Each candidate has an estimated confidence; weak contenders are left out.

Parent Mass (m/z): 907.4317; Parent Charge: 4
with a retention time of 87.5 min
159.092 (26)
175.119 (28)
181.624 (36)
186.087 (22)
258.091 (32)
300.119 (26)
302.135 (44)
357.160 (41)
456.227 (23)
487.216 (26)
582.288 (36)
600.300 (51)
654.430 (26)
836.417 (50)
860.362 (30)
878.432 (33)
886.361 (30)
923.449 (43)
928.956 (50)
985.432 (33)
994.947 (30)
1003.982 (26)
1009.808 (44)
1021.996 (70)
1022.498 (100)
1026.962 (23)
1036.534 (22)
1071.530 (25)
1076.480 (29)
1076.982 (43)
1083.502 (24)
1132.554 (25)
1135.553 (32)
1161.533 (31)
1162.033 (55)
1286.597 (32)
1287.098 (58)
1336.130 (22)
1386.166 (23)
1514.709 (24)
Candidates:
1. GQTEAIPC[Carbamidomethyl]VVGDEEVWTSNVQYQLSPFNHGHK	strong
Formula: C159H236N44O52S | Monoisotopic mass: 3625.6896 Da | Mass error: +2.2 ppm | Explained intensity: 57% | Bonds covered: 12 of 31 | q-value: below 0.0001 | Measured neutral mass: 3625.698 Da
Peak assignments: 159.092 -> imm W, 186.087 -> b2, 302.135 -> internal TEA, 357.160 -> internal PC[Carbamidomethyl]V, 456.227 -> internal PC[Carbamidomethyl]VV, 487.216 -> b5, 582.288 -> b6-18, 600.300 -> b6, 836.417 -> y7, 878.432 -> y15^2, 923.449 -> y8, 928.956 -> y16^2, 1009.808 -> y26^3, 1021.996 -> y17^2, 1022.498 -> y17^2 M+1, 1036.534 -> y9, 1071.530 -> y18^2, 1286.597 -> y22^2, 1287.098 -> y22^2 M+1, 1336.130 -> y23^2

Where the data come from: The analysed material came from Cricetulus griseus. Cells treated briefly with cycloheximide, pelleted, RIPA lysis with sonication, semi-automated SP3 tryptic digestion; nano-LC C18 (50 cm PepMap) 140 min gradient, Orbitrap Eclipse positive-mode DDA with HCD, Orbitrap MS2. The sample: strain: CHO-K1GS (non-antibody producing); material: cell pellet; medium: CD FortiCHO with 4 mM L-glutamine; treatment: cycloheximide before harvest; dose: 100 µg/ml for 5 min; time: 96 h (exponential phase). enzyme=trypsin. Instrument used: Orbitrap Eclipse. Fragmentation used: HCD.